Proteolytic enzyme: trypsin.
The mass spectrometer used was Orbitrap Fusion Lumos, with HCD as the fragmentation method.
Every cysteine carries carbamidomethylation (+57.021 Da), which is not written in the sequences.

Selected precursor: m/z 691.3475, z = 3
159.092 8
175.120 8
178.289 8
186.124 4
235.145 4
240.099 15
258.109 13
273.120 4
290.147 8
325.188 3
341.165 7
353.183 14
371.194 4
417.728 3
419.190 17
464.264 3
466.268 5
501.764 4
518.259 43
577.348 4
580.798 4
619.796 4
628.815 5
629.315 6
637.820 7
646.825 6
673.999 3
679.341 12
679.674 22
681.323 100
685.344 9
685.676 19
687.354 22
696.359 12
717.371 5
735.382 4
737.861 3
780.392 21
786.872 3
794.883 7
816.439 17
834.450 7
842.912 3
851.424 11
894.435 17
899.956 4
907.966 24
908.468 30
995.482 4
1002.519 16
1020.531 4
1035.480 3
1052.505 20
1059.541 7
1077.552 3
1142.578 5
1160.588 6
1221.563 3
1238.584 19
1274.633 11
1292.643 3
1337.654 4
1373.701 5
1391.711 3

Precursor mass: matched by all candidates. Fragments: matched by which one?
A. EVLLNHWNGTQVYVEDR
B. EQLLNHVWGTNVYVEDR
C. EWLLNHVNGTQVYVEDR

EQLLNHVWGTNVYVEDR, option B. For the b and y ions, the match counts are 11 for A, 28 for B and 11 for C.

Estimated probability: 99%
Identified fragments:
681.32 y5
518.26 y4
908.47 y15^2 isotope
907.97 y15^2
687.35 b12-H2O^2
780.39 y6
1052.51 y9
1238.58 y10
685.68 precursor-NH3^3
419.19 y3
894.44 y7
816.44 b7-H2O
1002.52 b8-H2O
240.10 b2-H2O
353.18 b3-H2O
258.11 b2
696.36 b12^2
1274.63 b11-H2O
851.42 y14^2
685.34 precursor-H2O^3
159.09 W immonium
290.15 y2
175.12 y1
1059.54 b9-H2O
637.82 b11-H2O^2
834.45 b7
341.17 y5^2
794.88 y13^2
646.83 b11^2
1160.59 b10-H2O
466.27 b4-H2O
717.37 b6-H2O
1373.70 b12-H2O
995.48 y8
501.76 b8-H2O^2
735.38 b6
273.12 y2-NH3
580.80 b10-H2O^2
371.19 b3
1020.53 b8
1337.65 y11
619.80 y10^2
464.26 int. LNHV
1035.48 y9-NH3
417.73 b7^2
1221.56 y10-NH3
1292.64 b11
1077.55 b9
842.91 y14-NH3^2
1391.71 b12
737.86 y12^2